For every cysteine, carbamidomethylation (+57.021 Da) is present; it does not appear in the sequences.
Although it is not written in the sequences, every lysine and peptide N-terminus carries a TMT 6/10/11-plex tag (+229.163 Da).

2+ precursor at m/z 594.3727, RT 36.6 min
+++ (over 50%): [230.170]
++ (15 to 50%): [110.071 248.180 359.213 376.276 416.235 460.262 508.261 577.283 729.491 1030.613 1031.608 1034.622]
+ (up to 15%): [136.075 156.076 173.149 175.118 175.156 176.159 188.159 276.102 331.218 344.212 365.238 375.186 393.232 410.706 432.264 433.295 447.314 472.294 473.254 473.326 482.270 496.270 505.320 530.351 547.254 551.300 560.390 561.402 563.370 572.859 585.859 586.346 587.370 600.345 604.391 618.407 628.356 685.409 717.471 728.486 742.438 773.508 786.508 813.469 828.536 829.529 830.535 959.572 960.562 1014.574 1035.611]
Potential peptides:
#1 ETPALAK (95%)
Modifications: only the fixed ones; Chemical formula: C48[13C]8H96N10[15N]2O15; Precursor mass error: -1.6 ppm; Intensity explained: 34%; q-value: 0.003; From protein: Rho GTPase-activating protein 21 (Arhgap21, Q6DFV3); Protein positions: 1713-1719; Protein's organism: Mus musculus; Residues whose order the peaks leave open: P3-A4
Ion assignments: 230.170: tag ion | 331.218: a1+ | 359.213: b1+ | 376.276: y1+ | 432.264: a2+ | 447.314: y2+ | 460.262: b2+ | 560.390: y3+ | 585.859: precursor-NH3++ | 628.356: b4+ | 728.486: y5+ | 829.529: y6+

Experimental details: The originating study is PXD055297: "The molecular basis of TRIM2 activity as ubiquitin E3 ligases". Organisms in this study: Homo sapiens and Mus musculus. The sample: method: TMT isobaric labelling, high pH reversed-phase fractionation, nanoLC-MS/MS DDA; fraction: fraction 11. Protease for the digest: trypsin. Fragmentation technique: HCD.